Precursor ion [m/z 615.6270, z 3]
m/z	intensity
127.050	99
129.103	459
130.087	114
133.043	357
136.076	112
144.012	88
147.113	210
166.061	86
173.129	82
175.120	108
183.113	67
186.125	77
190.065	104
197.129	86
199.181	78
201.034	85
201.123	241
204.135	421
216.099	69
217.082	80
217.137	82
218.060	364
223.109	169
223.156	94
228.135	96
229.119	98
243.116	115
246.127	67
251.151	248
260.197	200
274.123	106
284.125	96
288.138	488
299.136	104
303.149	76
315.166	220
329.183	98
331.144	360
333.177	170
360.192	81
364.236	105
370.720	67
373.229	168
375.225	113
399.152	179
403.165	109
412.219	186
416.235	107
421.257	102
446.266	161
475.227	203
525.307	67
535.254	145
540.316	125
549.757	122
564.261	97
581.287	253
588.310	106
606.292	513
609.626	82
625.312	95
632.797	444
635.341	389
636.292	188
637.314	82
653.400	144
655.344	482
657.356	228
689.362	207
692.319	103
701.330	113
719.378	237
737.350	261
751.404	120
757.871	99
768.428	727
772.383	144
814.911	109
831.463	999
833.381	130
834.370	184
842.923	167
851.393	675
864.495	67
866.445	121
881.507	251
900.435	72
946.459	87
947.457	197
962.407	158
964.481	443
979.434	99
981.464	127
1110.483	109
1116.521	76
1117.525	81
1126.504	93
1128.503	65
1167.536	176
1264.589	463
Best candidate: C(+57.02)GIIHPGEDFLC(+57.02)LEGK (50%); or C(+57.02)GILHPGEDFLC(+57.02)LEGK (50%)
Observed mass: 1843.859 Da
Fragment matches (top candidate): 606.292 is y5, 1264.589 is y11, 129.103 is y1-H2O, 632.797 is y11^2+, 204.135 is y2, 218.060 is b2, 331.144 is b3, 133.043 is a1, 581.287 is b5, 719.378 is y6, 315.166 is y3-H2O, 147.113 is y1, 399.152 is int PGED, 1167.536 is y10, 333.177 is y3, 842.923 is y15^2+, 446.266 is y4, 981.464 is y8, 866.445 is y7, 130.087 is y1-NH3, 701.330 is y12^2+, 403.165 is int C(+57.02)LE, 364.236 is int IIH, 190.065 is a2, 692.319 is y12-H2O^2+, 421.257 is int GIIH, 979.434 is b9, 757.871 is y13^2+, 284.125 is int PGE, 1126.504 is b10, 609.626 is prec-H2O^3+, 360.192 is y6^2+, 186.125 is y2-H2O, 303.149 is a3

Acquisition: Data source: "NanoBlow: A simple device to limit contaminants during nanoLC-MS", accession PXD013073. The biological material was derived from Mus musculus. Recorded for this sample: material: brain tryptic digest; dose: 100 ng peptide injected. Proteins were cut into peptides with trypsin. Setup: Q Exactive, HCD.